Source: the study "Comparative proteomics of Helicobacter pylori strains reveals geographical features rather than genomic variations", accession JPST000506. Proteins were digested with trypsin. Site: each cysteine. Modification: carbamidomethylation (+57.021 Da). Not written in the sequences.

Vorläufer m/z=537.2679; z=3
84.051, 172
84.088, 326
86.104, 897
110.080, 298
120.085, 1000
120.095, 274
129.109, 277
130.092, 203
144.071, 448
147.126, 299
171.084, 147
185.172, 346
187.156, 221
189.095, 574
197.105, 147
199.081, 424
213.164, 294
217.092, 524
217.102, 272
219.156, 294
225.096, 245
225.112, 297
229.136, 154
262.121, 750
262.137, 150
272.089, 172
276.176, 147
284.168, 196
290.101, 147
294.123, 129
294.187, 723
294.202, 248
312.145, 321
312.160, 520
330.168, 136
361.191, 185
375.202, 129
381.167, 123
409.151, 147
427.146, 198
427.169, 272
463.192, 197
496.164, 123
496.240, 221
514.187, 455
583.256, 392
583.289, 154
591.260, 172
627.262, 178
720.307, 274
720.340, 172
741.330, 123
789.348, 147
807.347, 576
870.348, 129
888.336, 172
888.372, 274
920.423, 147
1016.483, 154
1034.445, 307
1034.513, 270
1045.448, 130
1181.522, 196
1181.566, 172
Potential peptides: {"DTLVFNLSHSSDFK": "99%"}
Mods: none
Formula: C72H108N18O24
Bond coverage: 9 of 13
Measured neutral mass: 1608.782 Da
Residues the ladder does not order: D1-L3, S11-D12, F13-K14
Fragment annotation:
- int. SSD-H2O, 272.089
- y2-H2O, 276.176
- int. SSD, 290.101
- y2, 294.187
- b3-H2O, 312.160
- b3, 330.168
- int. VFN, 361.191
- int. FNL, 375.202
- y4, 496.240
- y5, 583.256
- y10^2, 591.260
- y6, 720.340
- y7-H2O, 789.348
- y7, 807.347
- y8, 920.423
- y9-H2O, 1016.483
- y9, 1034.513
- y10, 1181.566